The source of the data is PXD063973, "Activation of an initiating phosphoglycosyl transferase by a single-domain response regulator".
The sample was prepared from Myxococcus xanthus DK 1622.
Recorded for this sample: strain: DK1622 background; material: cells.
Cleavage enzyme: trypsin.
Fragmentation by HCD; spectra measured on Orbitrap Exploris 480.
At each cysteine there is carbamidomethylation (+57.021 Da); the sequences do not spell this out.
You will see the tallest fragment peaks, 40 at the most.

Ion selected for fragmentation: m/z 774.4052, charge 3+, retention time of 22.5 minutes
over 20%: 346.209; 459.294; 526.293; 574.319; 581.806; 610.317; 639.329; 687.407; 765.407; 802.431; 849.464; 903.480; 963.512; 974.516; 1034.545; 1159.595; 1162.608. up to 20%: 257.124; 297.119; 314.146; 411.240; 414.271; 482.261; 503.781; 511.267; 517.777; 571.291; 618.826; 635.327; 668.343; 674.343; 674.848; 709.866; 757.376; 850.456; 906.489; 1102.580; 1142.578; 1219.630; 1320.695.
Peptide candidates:
1) IM[Oxidation]IHQPLGGAQGQATDIDIQAK (99%)
PTMs: oxidation on M2
Precursor mass error: +4.0 ppm
Explained intensity: 83%
From protein: ATP-dependent Clp protease proteolytic subunit 2 (clpP2, O30612)
Protein's organism: Myxococcus xanthus
Precursor neutral mass: 2320.194 Da
Matched peaks: {"y8": 903.480, "y9": 974.516, "b10": 1034.545, "b5": 639.329, "y11": 1159.595, "y7": 802.431, "y5": 574.319, "b7": 849.464, "b11": 1162.608, "b11++": 581.806, "y6": 687.407, "y3": 346.209, "b9": 963.512, "b12++": 610.317, "y4": 459.294, "internal QGQ": 314.146, "b8": 906.489, "b10++": 517.777, "b9++": 482.261, "b14++": 709.866, "b13++ M+1": 674.848, "b13++": 674.343, "y10": 1102.580, "b12": 1219.630, "b4": 511.267, "internal GAQ": 257.124, "y12-H2O++": 635.327, "y11-NH3": 1142.578, "y11-H2O++": 571.291}